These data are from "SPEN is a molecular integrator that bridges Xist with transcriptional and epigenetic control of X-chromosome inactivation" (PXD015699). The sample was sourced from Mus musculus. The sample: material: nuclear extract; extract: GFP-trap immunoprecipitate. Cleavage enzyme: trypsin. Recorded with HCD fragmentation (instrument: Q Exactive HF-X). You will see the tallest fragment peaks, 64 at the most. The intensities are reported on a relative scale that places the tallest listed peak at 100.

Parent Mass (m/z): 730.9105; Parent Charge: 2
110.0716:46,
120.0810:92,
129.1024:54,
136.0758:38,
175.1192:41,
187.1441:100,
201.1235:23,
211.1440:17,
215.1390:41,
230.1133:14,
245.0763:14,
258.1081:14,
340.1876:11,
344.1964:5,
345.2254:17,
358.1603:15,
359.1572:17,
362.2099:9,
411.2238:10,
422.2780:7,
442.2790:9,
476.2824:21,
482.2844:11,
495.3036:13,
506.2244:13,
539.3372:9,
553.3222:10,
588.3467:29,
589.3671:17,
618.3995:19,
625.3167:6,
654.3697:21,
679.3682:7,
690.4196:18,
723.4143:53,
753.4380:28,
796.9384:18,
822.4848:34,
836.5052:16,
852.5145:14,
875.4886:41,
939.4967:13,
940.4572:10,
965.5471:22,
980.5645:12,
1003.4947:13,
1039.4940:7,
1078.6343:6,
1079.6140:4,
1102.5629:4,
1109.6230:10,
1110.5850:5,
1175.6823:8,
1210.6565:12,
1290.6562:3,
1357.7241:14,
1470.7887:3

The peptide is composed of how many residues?
13 residues in total.

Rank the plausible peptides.
- LGDPLEAFPVFKK | 0.99

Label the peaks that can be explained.
120.0810 -> immonium F, 129.1024 -> y1-H2O, 422.2780 -> y3, 588.3467 -> y10++, 618.3995 -> y5, 625.3167 -> b6, 836.5052 -> y7, 965.5471 -> y8, 1078.6343 -> y9, 1175.6823 -> y10